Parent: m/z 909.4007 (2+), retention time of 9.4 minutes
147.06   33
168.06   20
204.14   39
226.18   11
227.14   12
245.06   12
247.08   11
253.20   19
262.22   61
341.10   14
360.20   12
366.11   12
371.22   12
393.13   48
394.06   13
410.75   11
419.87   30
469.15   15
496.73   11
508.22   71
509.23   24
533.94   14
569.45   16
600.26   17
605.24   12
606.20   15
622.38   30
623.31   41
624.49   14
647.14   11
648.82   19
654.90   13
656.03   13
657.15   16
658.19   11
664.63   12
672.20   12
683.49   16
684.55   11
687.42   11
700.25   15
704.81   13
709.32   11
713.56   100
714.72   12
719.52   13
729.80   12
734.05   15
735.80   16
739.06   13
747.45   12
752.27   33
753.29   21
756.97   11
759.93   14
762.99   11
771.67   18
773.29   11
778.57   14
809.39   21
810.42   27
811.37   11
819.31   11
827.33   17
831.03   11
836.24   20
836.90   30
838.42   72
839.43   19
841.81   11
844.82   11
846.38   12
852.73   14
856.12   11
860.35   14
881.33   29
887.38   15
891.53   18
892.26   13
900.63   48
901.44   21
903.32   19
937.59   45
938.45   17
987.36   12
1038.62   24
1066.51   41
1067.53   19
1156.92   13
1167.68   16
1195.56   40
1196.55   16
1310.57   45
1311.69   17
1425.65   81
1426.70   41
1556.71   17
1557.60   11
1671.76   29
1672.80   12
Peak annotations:
ion	m/z
y(1)	147.06
b(2)-NH3	253.20
y(2)	262.22
b(3)	371.22
y(3)	393.13
y(3) iso1	394.06
y(4)	508.22
y(4) iso1	509.23
y(5)-H2O or b(5)-NH3	605.24
y(5)-NH3	606.20
b(5)	622.38
y(5)	623.31
y(5) iso1	624.49
b(6)	709.32
b(12)^2	713.56
y(6)	752.27
a(7)	810.42
b(7)	838.42
b(7) iso1	839.43
y(7)	881.33
parent-H2O^2	900.63
b(8)	937.59
b(8) iso1	938.45
b(9)	1066.51
b(9) iso1	1067.53
b(10)	1195.56
y(11) or b(11)	1310.57
b(12)	1425.65
b(12) iso1	1426.70
b(13)	1556.71
b(13) iso1	1557.60
b(14)	1671.76
b(14) iso1	1672.80
Potential peptides:
* IRTHNSEVEEDDMDK [99%]
Monoisotopic mass: 1816.7898 Da
Cleavages seen: 11 of 14
Protein: Protein jagged-1 (Jag1, Q9QXX0)
Position in protein: 1149-1163
Taxon: Mus musculus
Observed mass: 1816.787 Da
Residues whose order the peaks leave open: I1-T3, H4-N5

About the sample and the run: The biological source of the sample is Mus musculus. Recorded for this sample: material: pancreatic cancer cells; genotype: wild type (parental); extract: cell surface biotinylation enrichment. The proteins had been digested by trypsin. The instrument in this experiment was Orbitrap Fusion Lumos; ions were fragmented by HCD. Expect fragment mass errors of up to 0.5 m/z.